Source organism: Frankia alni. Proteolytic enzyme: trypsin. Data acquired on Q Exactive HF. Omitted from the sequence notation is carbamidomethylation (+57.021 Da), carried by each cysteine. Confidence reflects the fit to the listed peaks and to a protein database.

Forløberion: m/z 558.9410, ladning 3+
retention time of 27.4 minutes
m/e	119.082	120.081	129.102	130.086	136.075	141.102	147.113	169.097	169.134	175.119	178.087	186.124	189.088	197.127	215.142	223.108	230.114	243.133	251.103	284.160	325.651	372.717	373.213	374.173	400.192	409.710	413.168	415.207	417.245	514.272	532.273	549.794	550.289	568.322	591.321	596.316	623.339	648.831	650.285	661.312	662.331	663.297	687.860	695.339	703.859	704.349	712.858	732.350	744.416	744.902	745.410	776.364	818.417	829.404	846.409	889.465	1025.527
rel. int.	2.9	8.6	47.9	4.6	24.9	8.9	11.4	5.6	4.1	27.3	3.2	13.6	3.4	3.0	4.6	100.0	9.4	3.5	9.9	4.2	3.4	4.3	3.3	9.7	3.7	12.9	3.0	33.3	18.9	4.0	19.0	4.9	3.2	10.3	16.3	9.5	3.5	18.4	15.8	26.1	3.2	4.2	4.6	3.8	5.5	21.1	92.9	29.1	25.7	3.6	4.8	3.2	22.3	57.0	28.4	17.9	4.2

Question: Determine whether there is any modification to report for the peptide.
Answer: The answer is no.

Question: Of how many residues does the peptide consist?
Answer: Its length is 14 residues.

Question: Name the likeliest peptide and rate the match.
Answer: SYQDRPVPAEDLER (99%)

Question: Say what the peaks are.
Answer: 175.119 y1; 417.245 y3; 532.273 y4; 661.312 y5; 732.350 y6; 829.404 y7; 415.207 y7^2+; 1025.527 y9; 591.321 y10^2+; 648.831 y11^2+; 712.858 y12^2+; 251.103 b2; 650.285 b5; 325.651 b5^2+; 374.173 b6^2+; 846.409 b7; 703.859 y12-H2O^2+; 704.349 y12-NH3^2+; 223.108 a2; 818.417 a7; 141.102 PA-CO internal; 169.097 PA internal; 169.134 PV-CO internal; 197.127 PV internal; 243.133 LE internal; 400.192 QDR internal; 413.168 PAED internal; 136.075 Imm-Y

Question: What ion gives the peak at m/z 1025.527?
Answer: m/z 1025.527, ion y9, the last 9 residues (PVPAEDLER), charge 1+.

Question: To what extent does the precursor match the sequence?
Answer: The m/z calculates to 558.9409, so the error is +0.2 ppm.